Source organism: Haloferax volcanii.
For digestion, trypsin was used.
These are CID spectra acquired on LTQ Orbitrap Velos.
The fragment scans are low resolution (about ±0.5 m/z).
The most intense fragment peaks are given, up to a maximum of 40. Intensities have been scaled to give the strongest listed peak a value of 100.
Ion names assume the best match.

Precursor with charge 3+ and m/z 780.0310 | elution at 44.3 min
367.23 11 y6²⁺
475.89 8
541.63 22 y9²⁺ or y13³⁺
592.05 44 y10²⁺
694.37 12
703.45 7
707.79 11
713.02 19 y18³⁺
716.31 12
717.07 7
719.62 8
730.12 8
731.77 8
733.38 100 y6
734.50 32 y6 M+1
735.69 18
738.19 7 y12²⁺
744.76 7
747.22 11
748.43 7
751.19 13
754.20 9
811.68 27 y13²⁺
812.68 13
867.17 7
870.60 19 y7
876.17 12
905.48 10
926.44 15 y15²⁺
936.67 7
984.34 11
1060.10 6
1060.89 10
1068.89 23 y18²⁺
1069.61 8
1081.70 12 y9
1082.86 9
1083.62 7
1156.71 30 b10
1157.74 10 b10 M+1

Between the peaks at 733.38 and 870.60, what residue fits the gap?
The gap is 137.22, which matches histidine (H), residue mass 137.06.

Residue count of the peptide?
20 residues in total.

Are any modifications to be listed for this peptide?
No, none.

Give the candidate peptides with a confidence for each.
TTGNNTKFYETPNHPFQGER 99%

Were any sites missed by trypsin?
The number of missed sites is 1: after K7.

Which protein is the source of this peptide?
Small ribosomal subunit protein uS4 (rps4, A0A558G966), residues 2 to 21.